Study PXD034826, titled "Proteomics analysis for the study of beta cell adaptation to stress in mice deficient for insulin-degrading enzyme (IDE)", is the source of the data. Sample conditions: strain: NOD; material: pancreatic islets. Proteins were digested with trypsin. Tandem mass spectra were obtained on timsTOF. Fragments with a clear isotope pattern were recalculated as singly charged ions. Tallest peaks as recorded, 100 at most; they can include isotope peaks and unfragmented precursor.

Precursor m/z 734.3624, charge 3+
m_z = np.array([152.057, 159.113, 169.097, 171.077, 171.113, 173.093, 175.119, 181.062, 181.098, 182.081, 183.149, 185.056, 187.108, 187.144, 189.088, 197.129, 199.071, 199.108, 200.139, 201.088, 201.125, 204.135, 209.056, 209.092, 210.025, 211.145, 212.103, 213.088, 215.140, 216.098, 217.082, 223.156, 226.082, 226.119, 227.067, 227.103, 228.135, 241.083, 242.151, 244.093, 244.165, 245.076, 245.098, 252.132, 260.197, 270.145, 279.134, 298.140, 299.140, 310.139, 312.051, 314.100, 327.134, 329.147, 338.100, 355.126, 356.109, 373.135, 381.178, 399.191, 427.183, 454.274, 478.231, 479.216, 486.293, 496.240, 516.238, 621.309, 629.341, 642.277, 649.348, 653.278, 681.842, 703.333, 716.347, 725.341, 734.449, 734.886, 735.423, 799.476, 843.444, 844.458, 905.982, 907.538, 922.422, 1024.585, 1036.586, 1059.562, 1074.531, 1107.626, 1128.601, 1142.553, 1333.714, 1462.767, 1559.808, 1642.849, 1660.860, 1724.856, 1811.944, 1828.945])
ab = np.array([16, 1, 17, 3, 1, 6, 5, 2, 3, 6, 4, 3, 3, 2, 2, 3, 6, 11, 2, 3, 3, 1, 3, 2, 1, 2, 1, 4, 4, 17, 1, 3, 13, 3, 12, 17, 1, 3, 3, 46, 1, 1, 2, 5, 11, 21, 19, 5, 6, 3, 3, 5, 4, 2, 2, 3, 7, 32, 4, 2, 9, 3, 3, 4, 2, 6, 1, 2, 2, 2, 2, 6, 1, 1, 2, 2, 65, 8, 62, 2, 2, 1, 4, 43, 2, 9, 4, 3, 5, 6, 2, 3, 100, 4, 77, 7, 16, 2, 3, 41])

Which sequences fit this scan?
NEEPATPEPEAEPPRAPELK
Estimated confidence: 0.99

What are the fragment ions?
- int PA, 169.097
- int TP-CO, 171.113
- int AT, 173.093
- int TP-H2O, 181.098
- int TP, 199.108
- int EA, 201.088
- int EP-H2O, 209.092
- a2, 216.098
- b2-H2O, 226.082
- b2-NH3, 227.067
- int EP, 227.103
- b2, 244.093
- b2 iso1, 245.098
- int PAT-H2O, 252.132
- y2, 260.197
- int PAT, 270.145
- int EPA, 298.140
- b3-H2O, 355.126
- b3-NH3, 356.109
- b3, 373.135
- int EPAT, 399.191
- int EEPA, 427.183
- y8++, 454.274
- y4, 486.293
- int PATPE, 496.240
- b6, 642.277
- int PEPEAE, 653.278
- y8, 907.538
- y9, 1036.586
- y10, 1107.626
- y12, 1333.714
- y13, 1462.767
- y14, 1559.808
- y15-H2O, 1642.849
- y15, 1660.860
- y17, 1828.945

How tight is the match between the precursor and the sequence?
We calculate m/z 734.3622, so the error is +0.3 ppm.

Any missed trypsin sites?
Yes, 1: after R15.

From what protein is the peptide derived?
Thioredoxin domain-containing protein 5 (Txndc5, Q91W90), residues 155 to 174.